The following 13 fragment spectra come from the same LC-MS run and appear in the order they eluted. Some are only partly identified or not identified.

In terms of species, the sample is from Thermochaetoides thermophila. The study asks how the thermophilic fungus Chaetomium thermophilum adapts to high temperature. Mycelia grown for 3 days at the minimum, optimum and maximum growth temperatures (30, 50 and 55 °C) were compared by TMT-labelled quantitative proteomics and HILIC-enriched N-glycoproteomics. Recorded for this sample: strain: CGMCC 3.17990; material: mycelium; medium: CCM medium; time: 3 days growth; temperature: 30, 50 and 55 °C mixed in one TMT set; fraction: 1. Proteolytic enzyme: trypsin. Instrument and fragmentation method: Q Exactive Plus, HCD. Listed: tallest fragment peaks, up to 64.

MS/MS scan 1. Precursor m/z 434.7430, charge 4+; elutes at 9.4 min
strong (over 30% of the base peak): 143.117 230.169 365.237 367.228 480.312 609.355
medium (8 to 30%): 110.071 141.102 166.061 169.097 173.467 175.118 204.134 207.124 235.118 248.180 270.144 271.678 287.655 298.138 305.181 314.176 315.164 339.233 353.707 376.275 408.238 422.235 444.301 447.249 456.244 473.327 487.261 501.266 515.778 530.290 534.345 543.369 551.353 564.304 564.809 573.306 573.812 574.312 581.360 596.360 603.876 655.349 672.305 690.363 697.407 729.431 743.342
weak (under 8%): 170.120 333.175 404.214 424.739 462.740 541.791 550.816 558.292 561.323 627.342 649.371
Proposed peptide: (+229.16)-HLEPHYPAE(+57.02)K(+229.16)
ID confidence: favoured, 65%
Alternatives: (+229.16)-HLEPH(+57.02)YPAEK(+229.16), outside chance, 5%
Observed mass: 1734.943 Da
Ion assignments, assuming the first: [(110.071, "immonium H"), (230.169, "whole tag"), (305.181, "b3 2+"), (339.233, "a1"), (353.707, "b4 2+"), (367.228, "b1"), (376.275, "y1"), (422.235, "b5 2+"), (447.249, "y5 2+"), (480.312, "b2"), (515.778, "y6 2+"), (564.304, "y7 2+"), (564.809, "y7 2+ isotope"), (581.360, "a3"), (609.355, "b3")]

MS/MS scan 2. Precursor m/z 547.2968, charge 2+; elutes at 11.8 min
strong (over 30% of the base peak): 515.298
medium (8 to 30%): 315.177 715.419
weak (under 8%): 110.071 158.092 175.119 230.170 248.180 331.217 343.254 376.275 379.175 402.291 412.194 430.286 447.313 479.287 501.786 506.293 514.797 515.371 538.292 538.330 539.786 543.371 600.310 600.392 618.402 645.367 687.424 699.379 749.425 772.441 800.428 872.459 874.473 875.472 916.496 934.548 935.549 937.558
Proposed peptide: (+229.16)-TVLGN(+0.98)GM(+15.99)R
ID confidence: secure, 99%
Alternatives: none in contention
PTMs: a TMT 6/10/11-plex tag on the N-terminus, deamidation on N5 and oxidation on M7; Calculated mass: 1092.5800 Da; Error: -0.9 ppm; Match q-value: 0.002; Taxon: Chaetomium thermophilum; Observed mass: 1092.579 Da
Ion assignments: [(158.092, "y1-NH3"), (175.119, "y1"), (230.170, "whole tag"), (315.177, "y3-CH4SO"), (331.217, "b1"), (379.175, "y3"), (402.291, "a2"), (430.286, "b2"), (515.298, "precursor-CH4SO 2+"), (515.371, "a3"), (538.292, "precursor-H2O 2+"), (543.371, "b3"), (600.310, "y6-CH4SO"), (600.392, "b4"), (687.424, "a5"), (699.379, "y7-CH4SO"), (715.419, "b5"), (772.441, "b6")]

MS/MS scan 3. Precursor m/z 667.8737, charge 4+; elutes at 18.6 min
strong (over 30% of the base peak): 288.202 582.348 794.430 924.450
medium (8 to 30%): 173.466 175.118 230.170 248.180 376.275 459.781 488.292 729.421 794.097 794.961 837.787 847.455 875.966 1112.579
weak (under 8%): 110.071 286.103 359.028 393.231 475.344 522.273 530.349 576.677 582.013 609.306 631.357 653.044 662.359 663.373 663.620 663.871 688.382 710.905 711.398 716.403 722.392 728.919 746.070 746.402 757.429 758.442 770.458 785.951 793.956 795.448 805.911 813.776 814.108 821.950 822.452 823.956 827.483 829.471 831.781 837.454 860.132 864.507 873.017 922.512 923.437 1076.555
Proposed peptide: (+229.16)-YESLSDPSK(+229.16)LDTGK(+229.16)D(+57.02)LR
ID confidence: uncertain, 50%
Alternatives: (+229.16)-YESLSDPSK(+229.16)LD(+57.02)TGK(+229.16)DLR, outside chance, 20%
Observed mass: 2667.466 Da
Ion assignments, assuming the first: [(175.118, "y1"), (230.170, "whole tag"), (288.202, "y2"), (393.231, "b1"), (488.292, "y6 2+"), (522.273, "b2"), (582.348, "y11 3+"), (609.306, "b3"), (631.357, "internal DTGK(+229.16)"), (663.373, "precursor-H2O 4+"), (663.620, "precursor-NH3 4+"), (663.871, "precursor-NH3 4+ isotope"), (688.382, "internal TGK(+229.16)D(+57.02)"), (716.403, "y15 3+"), (722.392, "b4"), (770.458, "internal PSK(+229.16)LD"), (794.430, "b15 3+"), (847.455, "b11 2+"), (864.507, "y11-NH3 2+"), (873.017, "y11 2+"), (924.450, "b6")]

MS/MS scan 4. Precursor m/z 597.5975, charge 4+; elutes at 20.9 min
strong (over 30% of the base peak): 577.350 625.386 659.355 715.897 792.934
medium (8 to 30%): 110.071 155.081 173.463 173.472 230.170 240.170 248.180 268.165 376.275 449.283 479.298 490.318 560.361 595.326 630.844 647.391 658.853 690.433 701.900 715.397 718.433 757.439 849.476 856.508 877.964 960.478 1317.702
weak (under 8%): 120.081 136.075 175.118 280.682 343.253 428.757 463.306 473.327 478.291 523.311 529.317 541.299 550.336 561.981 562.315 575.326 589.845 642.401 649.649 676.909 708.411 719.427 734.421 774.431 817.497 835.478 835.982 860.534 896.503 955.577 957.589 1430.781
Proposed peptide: (+229.16)-K(+229.16)EE(+57.02)GTEAGIPGIISNK(+229.16)
ID confidence: outside chance, 25%
Alternatives: (+229.16)-K(+229.16)E(+57.02)EGTEAGIPGIISNK(+229.16), outside chance, 25%; (+229.16)-K(+229.16)EEGTE(+57.02)AGIPGIISNK(+229.16), outside chance, 25%
Observed mass: 2386.361 Da
Ion assignments, assuming the first: [(155.081, "internal PG"), (230.170, "whole tag"), (268.165, "internal GIP"), (376.275, "y1"), (479.298, "y7 2+"), (490.318, "y2"), (577.350, "y3"), (595.326, "b6 2+"), (630.844, "b7 2+"), (659.355, "b8 2+"), (690.433, "y4"), (715.897, "b9 2+"), (734.421, "y13-H2O 2+"), (792.934, "b11 2+"), (849.476, "b12 2+"), (860.534, "y6"), (957.589, "y7"), (1317.702, "b8"), (1430.781, "b9")]

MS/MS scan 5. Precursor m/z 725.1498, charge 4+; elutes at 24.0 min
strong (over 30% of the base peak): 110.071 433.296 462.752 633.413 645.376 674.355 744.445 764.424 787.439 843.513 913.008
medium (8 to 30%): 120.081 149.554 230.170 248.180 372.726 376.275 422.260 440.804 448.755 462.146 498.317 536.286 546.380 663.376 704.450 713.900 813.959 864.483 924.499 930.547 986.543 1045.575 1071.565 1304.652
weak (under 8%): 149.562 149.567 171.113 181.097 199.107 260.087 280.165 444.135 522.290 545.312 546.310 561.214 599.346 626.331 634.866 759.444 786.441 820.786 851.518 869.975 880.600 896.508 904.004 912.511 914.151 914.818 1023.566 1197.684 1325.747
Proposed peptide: (+229.16)-VSEELHFPTVTTGASDDFK(+229.16)K(+229.16) picked at isotope +2
ID confidence: secure, 99%
Alternatives: none in contention
PTMs: a TMT 6/10/11-plex tag on the N-terminus, a TMT 6/10/11-plex tag on K19 and a TMT 6/10/11-plex tag on K20; Calculated mass: 2894.5634 Da; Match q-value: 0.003; Taxon: Chaetomium thermophilum; Observed mass: 2896.570 Da (M+2 peak)
Ion assignments: [(110.071, "immonium H"), (120.081, "immonium F"), (171.113, "internal PT-CO"), (181.097, "internal PT-H2O"), (199.107, "internal PT"), (230.170, "whole tag"), (376.275, "y1"), (440.804, "y3 2+"), (462.752, "b6 2+"), (498.317, "y4 2+"), (536.286, "b7 2+"), (545.312, "b3"), (546.310, "b3 isotope"), (599.346, "y6 2+"), (626.331, "b9-H2O 2+"), (634.866, "y7 2+"), (663.376, "y8 2+"), (674.355, "b4"), (713.900, "y9 2+"), (759.444, "a5"), (764.424, "y10 2+"), (787.439, "b5"), (813.959, "y11 2+"), (864.483, "y12 2+"), (880.600, "y3"), (896.508, "a6"), (904.004, "y13-H2O 2+"), (913.008, "y13 2+"), (924.499, "b6"), (986.543, "y14 2+"), (1071.565, "b7"), (1197.684, "y6"), (1325.747, "y8")]

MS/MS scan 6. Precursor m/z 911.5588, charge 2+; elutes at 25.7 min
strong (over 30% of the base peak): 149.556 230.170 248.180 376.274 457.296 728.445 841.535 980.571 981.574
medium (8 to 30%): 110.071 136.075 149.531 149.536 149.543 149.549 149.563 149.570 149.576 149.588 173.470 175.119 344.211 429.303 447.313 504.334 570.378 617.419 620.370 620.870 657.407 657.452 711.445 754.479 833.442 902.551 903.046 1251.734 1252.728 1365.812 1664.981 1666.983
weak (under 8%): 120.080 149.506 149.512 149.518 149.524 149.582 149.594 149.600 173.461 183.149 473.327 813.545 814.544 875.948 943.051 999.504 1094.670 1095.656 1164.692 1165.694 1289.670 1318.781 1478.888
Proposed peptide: (+229.16)-NLLSAIPEHLQK(+229.16) picked at isotope +1
ID confidence: probable, 90%
Alternatives: none in contention
PTMs: a TMT 6/10/11-plex tag on the N-terminus and a TMT 6/10/11-plex tag on K12; Calculated mass: 1820.0926 Da; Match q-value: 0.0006; Taxon: Chaetomium thermophilum; Observed mass: 1821.103 Da (M+1 peak)
Ion assignments: [(110.071, "immonium H"), (230.170, "whole tag"), (344.211, "b1"), (376.274, "y1"), (429.303, "a2"), (457.296, "b2"), (504.334, "y2"), (570.378, "b3"), (617.419, "y3"), (657.407, "b4"), (728.445, "b5"), (754.479, "y4"), (841.535, "b6"), (902.551, "precursor-NH3 2+"), (903.046, "precursor-NH3 2+ isotope"), (980.571, "y6"), (981.574, "y6 isotope"), (1164.692, "y8"), (1165.694, "y8 isotope"), (1251.734, "y9"), (1252.728, "y9 isotope")]

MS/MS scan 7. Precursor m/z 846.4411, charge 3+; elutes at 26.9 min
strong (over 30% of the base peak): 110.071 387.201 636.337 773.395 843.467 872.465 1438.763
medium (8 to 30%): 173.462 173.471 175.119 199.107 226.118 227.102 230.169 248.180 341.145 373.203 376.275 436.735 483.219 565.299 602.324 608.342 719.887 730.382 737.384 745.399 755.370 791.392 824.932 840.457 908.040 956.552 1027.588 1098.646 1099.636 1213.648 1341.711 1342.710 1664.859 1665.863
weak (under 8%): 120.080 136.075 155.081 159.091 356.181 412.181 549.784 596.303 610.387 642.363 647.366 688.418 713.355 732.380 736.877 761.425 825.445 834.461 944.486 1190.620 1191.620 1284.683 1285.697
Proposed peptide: (+229.16)-MGFAHVPEPGADAALIQGAALDR picked at isotope +1
ID confidence: secure, 99%
Alternatives: none in contention
PTMs: a TMT 6/10/11-plex tag on the N-terminus; Calculated mass: 2535.3107 Da; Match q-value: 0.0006; Taxon: Chaetomium thermophilum; Observed mass: 2536.301 Da (M+1 peak)
Ion assignments: [(110.071, "immonium H"), (120.080, "immonium F"), (155.081, "internal PG"), (175.119, "y1"), (199.107, "internal PE-CO"), (226.118, "internal PGA"), (227.102, "internal PE"), (230.169, "whole tag"), (341.145, "internal PGAD"), (387.201, "b5 2+"), (412.181, "internal PGADA"), (436.735, "b6 2+"), (483.219, "internal PGADAA"), (549.784, "b8 2+"), (565.299, "b3"), (602.324, "y6"), (608.342, "a4"), (636.337, "b4"), (713.355, "y7-NH3"), (719.887, "y15 2+"), (730.382, "y7"), (745.399, "a5"), (755.370, "b13 2+"), (773.395, "b5"), (843.467, "y8"), (872.465, "b6"), (956.552, "y9"), (1027.588, "y10"), (1213.648, "y12"), (1284.683, "y13"), (1285.697, "y13 isotope"), (1341.711, "y14"), (1342.710, "y14 isotope"), (1438.763, "y15"), (1664.859, "y17"), (1665.863, "y17 isotope")]

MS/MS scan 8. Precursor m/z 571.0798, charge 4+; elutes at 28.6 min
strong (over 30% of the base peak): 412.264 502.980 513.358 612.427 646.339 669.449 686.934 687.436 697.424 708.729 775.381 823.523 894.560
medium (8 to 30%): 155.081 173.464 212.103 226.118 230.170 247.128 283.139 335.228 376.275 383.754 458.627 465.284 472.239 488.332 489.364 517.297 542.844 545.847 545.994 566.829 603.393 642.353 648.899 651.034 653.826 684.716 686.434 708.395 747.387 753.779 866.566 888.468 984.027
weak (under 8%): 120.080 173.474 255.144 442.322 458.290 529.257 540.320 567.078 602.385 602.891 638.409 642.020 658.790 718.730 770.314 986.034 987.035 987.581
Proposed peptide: unknown
Observed mass: 2280.290 Da

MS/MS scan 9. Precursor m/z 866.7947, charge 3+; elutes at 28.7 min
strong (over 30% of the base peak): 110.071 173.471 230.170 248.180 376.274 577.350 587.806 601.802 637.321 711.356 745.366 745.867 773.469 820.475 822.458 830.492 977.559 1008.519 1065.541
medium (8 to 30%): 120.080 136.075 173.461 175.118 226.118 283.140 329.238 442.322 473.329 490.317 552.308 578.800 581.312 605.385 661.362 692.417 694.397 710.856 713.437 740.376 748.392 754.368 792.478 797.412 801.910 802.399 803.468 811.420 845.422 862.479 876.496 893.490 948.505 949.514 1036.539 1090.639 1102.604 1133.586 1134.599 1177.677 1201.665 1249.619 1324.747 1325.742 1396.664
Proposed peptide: (+229.16)-SYTIQADGHAFSLFGPVSNK(+229.16) picked at isotope +1
ID confidence: secure, 99%
Alternatives: none in contention
PTMs: a TMT 6/10/11-plex tag on the N-terminus and a TMT 6/10/11-plex tag on K20; Calculated mass: 2596.3691 Da; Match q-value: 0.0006; Taxon: Chaetomium thermophilum; Observed mass: 2597.362 Da (M+1 peak)
Ion assignments: [(110.071, "immonium H"), (120.080, "immonium F"), (136.075, "immonium Y"), (230.170, "whole tag"), (376.274, "y1"), (490.317, "y2"), (577.350, "y3"), (581.312, "b3"), (601.802, "b9 2+"), (637.321, "b10 2+"), (694.397, "b4"), (710.856, "b11 2+"), (711.356, "b11 2+ isotope"), (745.366, "b12-H2O 2+"), (745.867, "b12-H2O 2+ isotope"), (754.368, "b12 2+"), (773.469, "y5"), (801.910, "b13-H2O 2+"), (802.399, "b13-NH3 2+"), (822.458, "b5"), (830.492, "y6"), (893.490, "b6"), (977.559, "y7"), (1008.519, "b7"), (1065.541, "b8"), (1090.639, "y8"), (1177.677, "y9"), (1324.747, "y10"), (1325.742, "y10 isotope")]

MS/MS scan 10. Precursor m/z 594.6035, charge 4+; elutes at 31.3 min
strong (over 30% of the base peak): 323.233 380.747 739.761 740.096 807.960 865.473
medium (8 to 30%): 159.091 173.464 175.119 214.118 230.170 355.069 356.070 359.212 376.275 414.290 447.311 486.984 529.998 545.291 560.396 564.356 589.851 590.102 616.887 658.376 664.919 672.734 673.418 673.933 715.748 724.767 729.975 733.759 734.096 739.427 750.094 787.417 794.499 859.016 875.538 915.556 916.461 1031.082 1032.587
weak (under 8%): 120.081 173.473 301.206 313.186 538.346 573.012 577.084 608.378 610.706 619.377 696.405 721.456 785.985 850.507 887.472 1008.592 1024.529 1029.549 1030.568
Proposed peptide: (+229.16)-EWIEEIIK(+229.16)DDK(+229.16)LR picked at isotope +1
ID confidence: secure, 99%
Alternatives: none in contention
PTMs: a TMT 6/10/11-plex tag on the N-terminus, a TMT 6/10/11-plex tag on K8 and a TMT 6/10/11-plex tag on K11; Calculated mass: 2373.3876 Da; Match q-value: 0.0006; Taxon: Chaetomium thermophilum; Observed mass: 2374.385 Da (M+1 peak)
Ion assignments: [(159.091, "immonium W"), (175.119, "y1"), (230.170, "whole tag"), (323.233, "y3 2+"), (359.212, "b1"), (380.747, "y4 2+"), (486.984, "y8 3+"), (529.998, "y9 3+"), (545.291, "b2"), (573.012, "y10 3+"), (589.851, "precursor-H2O 4+"), (590.102, "precursor-NH3 4+"), (608.378, "y6-NH3 2+"), (610.706, "y11 3+"), (616.887, "y6 2+"), (658.376, "b3"), (664.919, "y7-NH3 2+"), (672.734, "y12 3+"), (696.405, "b11 3+"), (721.456, "y8-NH3 2+"), (729.975, "y8 2+"), (734.096, "b12 3+"), (785.985, "y9-NH3 2+"), (787.417, "b4"), (794.499, "y9 2+"), (807.960, "b9 2+"), (850.507, "y10-NH3 2+"), (859.016, "y10 2+"), (865.473, "b10 2+"), (915.556, "y11 2+"), (916.461, "b5"), (1008.592, "y12 2+"), (1029.549, "b6")]

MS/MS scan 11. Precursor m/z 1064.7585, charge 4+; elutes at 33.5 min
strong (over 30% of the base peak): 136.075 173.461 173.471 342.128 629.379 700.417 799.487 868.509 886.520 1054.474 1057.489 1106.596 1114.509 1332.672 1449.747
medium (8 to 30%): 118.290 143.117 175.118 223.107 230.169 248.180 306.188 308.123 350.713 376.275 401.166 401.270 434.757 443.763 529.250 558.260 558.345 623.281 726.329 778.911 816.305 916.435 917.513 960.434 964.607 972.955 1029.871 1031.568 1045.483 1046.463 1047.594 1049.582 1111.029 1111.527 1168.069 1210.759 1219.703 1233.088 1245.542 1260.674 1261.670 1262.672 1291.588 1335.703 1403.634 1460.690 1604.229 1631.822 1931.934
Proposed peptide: (+229.16)-GLGTAAVSYGLDDPEDMLLYNWNATIMGPPHGNHENR picked at isotope +1
ID confidence: secure, 99%
Alternatives: none in contention
PTMs: a TMT 6/10/11-plex tag on the N-terminus; Calculated mass: 4254.0102 Da; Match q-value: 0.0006; Taxon: Chaetomium thermophilum; Observed mass: 4255.005 Da (M+1 peak)
Ion assignments: [(136.075, "immonium Y"), (175.118, "y1"), (230.169, "whole tag"), (308.123, "internal SYG"), (342.128, "internal DPE"), (401.166, "internal GLDD"), (529.250, "y9 2+"), (558.345, "b4"), (623.281, "y11 2+"), (629.379, "b5"), (700.417, "b6"), (726.329, "y6"), (799.487, "b7"), (868.509, "b8-H2O"), (886.520, "b8"), (960.434, "y8"), (972.955, "y17 2+"), (1031.568, "b9-H2O"), (1045.483, "y18-H2O 2+"), (1049.582, "b9"), (1054.474, "y18 2+"), (1057.489, "y9"), (1106.596, "b10"), (1111.029, "y19 2+"), (1111.527, "y19 2+ isotope"), (1114.509, "y10"), (1219.703, "b11"), (1233.088, "y21 2+"), (1245.542, "y11"), (1403.634, "y24 2+"), (1449.747, "b13")]

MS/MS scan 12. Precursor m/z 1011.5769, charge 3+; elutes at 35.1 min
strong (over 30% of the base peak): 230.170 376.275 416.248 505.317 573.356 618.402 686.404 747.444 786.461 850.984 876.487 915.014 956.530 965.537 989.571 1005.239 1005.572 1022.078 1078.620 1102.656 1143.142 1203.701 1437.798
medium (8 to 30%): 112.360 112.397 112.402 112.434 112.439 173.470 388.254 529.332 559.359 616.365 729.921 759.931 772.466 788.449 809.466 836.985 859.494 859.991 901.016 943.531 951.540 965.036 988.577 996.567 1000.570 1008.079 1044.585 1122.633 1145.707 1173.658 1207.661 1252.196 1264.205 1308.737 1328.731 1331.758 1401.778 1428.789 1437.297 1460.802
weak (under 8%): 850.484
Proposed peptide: (+229.16)-WLSATK(+229.16)PESLEQTILEELEK(+229.16) picked at isotope +1
ID confidence: secure, 99%
Alternatives: none in contention
PTMs: a TMT 6/10/11-plex tag on the N-terminus, a TMT 6/10/11-plex tag on K6 and a TMT 6/10/11-plex tag on K20; Calculated mass: 3030.7098 Da; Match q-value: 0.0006; Taxon: Chaetomium thermophilum; Observed mass: 3031.709 Da (M+1 peak)
Ion assignments: [(230.170, "whole tag"), (376.275, "y1"), (388.254, "a1"), (416.248, "b1"), (505.317, "y2"), (529.332, "b2"), (573.356, "b6 2+"), (616.365, "b3"), (618.402, "y3"), (686.404, "b8 2+"), (729.921, "b9 2+"), (747.444, "y4"), (786.461, "b10 2+"), (788.449, "b5"), (850.984, "b11 2+"), (876.487, "y5"), (915.014, "b12 2+"), (956.530, "b13-H2O 2+"), (965.537, "b13 2+"), (989.571, "y6"), (1005.239, "precursor-H2O 3+"), (1005.572, "precursor-NH3 3+"), (1022.078, "b14 2+"), (1078.620, "b15 2+"), (1102.656, "y7"), (1122.633, "y15 2+"), (1143.142, "b16 2+"), (1145.707, "b6"), (1203.701, "y8"), (1207.661, "b17 2+"), (1252.196, "y18 2+"), (1264.205, "b18 2+"), (1308.737, "y19 2+"), (1328.731, "b19 2+"), (1331.758, "y9"), (1460.802, "y10")]

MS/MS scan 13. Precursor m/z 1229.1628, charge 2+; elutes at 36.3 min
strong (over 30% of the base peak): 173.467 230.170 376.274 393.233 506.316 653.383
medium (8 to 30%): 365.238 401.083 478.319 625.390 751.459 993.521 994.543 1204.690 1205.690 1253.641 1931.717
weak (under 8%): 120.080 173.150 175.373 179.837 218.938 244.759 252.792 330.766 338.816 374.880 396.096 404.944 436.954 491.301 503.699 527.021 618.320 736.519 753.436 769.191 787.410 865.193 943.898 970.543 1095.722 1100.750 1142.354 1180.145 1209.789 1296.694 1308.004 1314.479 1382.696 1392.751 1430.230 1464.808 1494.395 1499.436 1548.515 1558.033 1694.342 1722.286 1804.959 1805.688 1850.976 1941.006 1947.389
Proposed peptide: (+229.16)-YIFPGADASTPLGWFIDK(+229.16) picked at isotope +1
ID confidence: secure, 99%
Alternatives: none in contention
PTMs: a TMT 6/10/11-plex tag on the N-terminus and a TMT 6/10/11-plex tag on K18; Calculated mass: 2455.3193 Da; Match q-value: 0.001; Taxon: Chaetomium thermophilum; Observed mass: 2456.311 Da (M+1 peak)
Ion assignments: [(120.080, "immonium F"), (230.170, "whole tag"), (365.238, "a1"), (376.274, "y1"), (393.233, "b1"), (478.319, "a2"), (491.301, "y2"), (506.316, "b2"), (625.390, "a3"), (653.383, "b3"), (751.459, "y4"), (993.521, "b7"), (1204.690, "y8"), (1205.690, "y8 isotope")]